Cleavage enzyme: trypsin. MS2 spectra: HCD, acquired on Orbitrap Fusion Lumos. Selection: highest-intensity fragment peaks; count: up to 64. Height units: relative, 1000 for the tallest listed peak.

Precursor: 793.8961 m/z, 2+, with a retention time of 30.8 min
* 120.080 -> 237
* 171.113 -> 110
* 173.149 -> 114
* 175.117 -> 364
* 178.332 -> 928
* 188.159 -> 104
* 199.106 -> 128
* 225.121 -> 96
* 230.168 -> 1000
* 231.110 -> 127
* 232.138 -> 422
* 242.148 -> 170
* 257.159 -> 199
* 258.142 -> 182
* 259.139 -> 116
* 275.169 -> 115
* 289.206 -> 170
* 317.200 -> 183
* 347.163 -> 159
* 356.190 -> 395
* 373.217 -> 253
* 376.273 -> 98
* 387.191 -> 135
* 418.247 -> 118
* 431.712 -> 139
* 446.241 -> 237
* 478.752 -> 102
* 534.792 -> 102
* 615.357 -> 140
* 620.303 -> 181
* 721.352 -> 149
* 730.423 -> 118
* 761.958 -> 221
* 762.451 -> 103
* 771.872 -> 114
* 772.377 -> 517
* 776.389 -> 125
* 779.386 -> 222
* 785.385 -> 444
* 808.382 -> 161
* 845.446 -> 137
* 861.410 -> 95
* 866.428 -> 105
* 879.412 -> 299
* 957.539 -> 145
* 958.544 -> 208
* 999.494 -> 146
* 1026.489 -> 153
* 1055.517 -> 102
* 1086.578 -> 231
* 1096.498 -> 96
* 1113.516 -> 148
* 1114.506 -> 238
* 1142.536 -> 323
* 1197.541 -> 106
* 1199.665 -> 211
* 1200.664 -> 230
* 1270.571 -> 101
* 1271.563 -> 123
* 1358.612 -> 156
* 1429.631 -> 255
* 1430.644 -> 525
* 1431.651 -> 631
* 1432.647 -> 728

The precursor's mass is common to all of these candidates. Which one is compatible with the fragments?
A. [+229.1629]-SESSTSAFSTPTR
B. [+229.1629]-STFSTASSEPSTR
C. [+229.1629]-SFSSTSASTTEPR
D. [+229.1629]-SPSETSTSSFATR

The answer is A. Match counts for b and y ions: 12 for A, 4 for B, 3 for C and 3 for D.

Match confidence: firm, 99%
Fragment matches: 120.080 = immonium F; 175.117 = y1; 230.168 = intact tag; 259.139 = y2-NH3; 289.206 = a1; 317.200 = b1; 356.190 = y3-NH3; 373.217 = y3; 418.247 = a2; 446.241 = b2; 620.303 = b4; 721.352 = b5; 785.385 = parent-NH3²⁺; 808.382 = b6; 861.410 = b7-H2O; 866.428 = y8; 879.412 = b7; 1026.489 = b8; 1113.516 = b9; 1270.571 = y12; 1271.563 = y12 13C